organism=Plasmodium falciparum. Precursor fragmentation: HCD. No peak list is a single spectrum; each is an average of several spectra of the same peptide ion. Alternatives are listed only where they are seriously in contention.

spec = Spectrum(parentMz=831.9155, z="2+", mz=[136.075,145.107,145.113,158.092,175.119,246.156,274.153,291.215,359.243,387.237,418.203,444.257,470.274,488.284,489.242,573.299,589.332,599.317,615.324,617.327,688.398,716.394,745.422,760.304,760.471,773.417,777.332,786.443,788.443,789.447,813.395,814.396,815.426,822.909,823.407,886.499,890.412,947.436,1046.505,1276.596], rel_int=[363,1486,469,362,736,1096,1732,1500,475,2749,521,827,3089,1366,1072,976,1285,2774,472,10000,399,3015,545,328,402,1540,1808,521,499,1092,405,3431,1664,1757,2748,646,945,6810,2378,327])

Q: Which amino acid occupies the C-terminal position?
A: R = arginine.

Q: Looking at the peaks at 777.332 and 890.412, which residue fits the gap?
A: Gap of 113.080 observed, consistent with residue mass 113.084 for leucine or isoleucine (L/I).

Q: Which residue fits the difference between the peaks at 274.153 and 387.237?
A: Peak-to-peak difference 113.084; matches leucine or isoleucine (L/I), residue mass 113.084.

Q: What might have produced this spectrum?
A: (+144.10)-EITEVGLC(+57.02)QAQDR
Match confidence: confident, 98%

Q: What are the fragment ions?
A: 145.107: cleaved tag; 158.092: y1-17; 175.119: y1; 246.156: a1; 274.153: b1; 359.243: a2; 387.237: b2; 418.203: y3; 470.274: b3-18; 488.284: b3; 489.242: y4; 589.332: a4; 599.317: b4-18; 617.327: b4; 688.398: a5; 716.394: b5; 745.422: a6; 760.304: y6-17; 773.417: b6; 777.332: y6; 822.909: precursor-18^2+; 823.407: precursor-17^2+; 886.499: b7; 890.412: y7; 947.436: y8; 1276.596: y11

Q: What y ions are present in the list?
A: y1, y3, y4, y6, y7, y8 and y11.

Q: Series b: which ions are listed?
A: b1, b2, b3, b4, b5, b6 and b7.

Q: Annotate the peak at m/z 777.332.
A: The identity of the m/z 777.332 peak is y6: the last 6 residues (CQAQDR), charge 1+.